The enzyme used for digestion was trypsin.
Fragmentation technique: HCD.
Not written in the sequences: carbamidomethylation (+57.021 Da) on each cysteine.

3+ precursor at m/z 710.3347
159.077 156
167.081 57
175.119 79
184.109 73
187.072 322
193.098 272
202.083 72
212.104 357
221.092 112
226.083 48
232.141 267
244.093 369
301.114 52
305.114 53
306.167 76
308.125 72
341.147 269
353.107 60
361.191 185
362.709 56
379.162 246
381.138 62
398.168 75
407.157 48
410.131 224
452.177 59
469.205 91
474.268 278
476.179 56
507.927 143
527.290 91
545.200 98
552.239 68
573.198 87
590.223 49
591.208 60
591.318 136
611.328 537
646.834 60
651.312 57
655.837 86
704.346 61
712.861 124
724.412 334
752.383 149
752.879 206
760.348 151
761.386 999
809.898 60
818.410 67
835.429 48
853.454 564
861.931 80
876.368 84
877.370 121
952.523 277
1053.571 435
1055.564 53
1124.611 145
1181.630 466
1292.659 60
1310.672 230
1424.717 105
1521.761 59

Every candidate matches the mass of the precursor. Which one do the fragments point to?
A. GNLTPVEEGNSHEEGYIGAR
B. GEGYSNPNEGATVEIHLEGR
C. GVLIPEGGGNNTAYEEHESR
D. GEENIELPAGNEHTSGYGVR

B.

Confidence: 0.99
Fragment annotation: 761.39 is y14^2+; 853.45 is y7; 611.33 is y5; 1181.63 is y11; 1053.57 is y9; 244.09 is b3; 212.10 is NP internal; 724.41 is y6; 187.07 is b2; 474.27 is y4; 952.52 is y8; 193.10 is GY-28 internal; 341.15 is PNE internal; 232.14 is y2; 379.16 is a4; 1310.67 is y12; 752.88 is y14-17^2+; 159.08 is a2; 752.38 is y14-18^2+; 1124.61 is y10; 591.32 is y11^2+; 712.86 is y13^2+; 221.09 is GY internal; 1424.72 is y13; 527.29 is y9^2+; 469.21 is PNEGA internal; 655.84 is y12^2+; 861.93 is y16^2+; 175.12 is y1; 306.17 is y5^2+; 398.17 is PNEG internal; 184.11 is NP-28 internal; 202.08 is SN internal; 308.13 is GYS internal; 818.41 is y15^2+; 704.35 is y13-17^2+; 591.21 is b6-17; 809.90 is y15-17^2+; 1292.66 is y12-18; 646.83 is y12-18^2+; 1521.76 is y14; 476.18 is b5-18; 362.71 is y6^2+; 301.11 is NEG internal; 590.22 is b6-18; 226.08 is b3-18; 407.16 is b4